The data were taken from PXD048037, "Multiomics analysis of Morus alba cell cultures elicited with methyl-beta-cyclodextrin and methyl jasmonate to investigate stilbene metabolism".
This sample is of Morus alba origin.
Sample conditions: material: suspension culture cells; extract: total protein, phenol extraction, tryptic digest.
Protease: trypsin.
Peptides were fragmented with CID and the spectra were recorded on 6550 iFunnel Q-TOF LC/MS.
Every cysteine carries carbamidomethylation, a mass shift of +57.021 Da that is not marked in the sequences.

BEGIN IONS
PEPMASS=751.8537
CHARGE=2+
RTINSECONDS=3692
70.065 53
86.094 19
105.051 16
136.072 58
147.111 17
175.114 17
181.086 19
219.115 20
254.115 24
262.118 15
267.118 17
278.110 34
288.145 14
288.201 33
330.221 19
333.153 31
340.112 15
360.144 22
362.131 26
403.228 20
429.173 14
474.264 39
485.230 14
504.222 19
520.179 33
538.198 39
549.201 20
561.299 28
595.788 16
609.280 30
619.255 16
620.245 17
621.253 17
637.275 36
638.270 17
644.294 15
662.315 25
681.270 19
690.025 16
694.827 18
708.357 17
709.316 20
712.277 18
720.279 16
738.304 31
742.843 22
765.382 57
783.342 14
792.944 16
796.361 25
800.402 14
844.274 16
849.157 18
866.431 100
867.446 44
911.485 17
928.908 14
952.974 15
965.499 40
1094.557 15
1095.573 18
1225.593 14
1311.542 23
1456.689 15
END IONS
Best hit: GGYMEVTGFSADIR
Estimated confidence: 99%
Modified residues: none | Molecular formula: C65H99N17O22S | Intensity explained: 44% | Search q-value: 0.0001 | Source protein: alanine transaminase (L484_017993, W9RA79) | Neutral mass: 1501.693 Da
Peaks accounted for: y2 (288.201), y3 (403.228), y4 (474.264), y5 (561.299), y6 (708.357), y7 (765.382), y8 (866.431), y9 (965.499), y10 (1094.557), y11 (1225.593), y12++ (694.827), b3 (278.110), b5 (538.198), b6 (637.275), b7 (738.304), b5-H2O (520.179), b6-H2O (619.255), precursor-H2O++ (742.843), immonium L/I (86.094), immonium Y (136.072)